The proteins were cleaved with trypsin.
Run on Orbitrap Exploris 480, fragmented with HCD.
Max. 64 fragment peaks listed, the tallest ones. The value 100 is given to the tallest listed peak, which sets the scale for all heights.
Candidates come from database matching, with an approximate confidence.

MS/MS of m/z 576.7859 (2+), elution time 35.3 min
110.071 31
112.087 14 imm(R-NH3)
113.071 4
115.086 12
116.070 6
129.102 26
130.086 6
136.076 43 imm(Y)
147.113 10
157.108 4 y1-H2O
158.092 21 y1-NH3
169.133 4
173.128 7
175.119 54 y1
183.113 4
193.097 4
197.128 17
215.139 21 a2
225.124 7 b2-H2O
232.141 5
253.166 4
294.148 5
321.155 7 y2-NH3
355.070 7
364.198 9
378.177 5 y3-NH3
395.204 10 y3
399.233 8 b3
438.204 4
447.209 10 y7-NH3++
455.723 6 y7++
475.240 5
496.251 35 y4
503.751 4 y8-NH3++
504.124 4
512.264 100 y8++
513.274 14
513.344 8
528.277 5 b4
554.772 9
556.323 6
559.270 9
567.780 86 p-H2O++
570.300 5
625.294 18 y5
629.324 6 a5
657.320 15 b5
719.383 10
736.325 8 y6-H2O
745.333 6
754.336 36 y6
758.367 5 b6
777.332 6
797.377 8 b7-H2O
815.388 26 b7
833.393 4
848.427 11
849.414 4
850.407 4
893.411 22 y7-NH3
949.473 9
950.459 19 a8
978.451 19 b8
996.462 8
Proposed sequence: ELREETGYR - 99%
Calculated mass: 1151.5571 Da | Share of listed intensity explained: 68% | Cleavages seen: 8 of 8 | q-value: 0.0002 | Order not fixed by the main ion series: none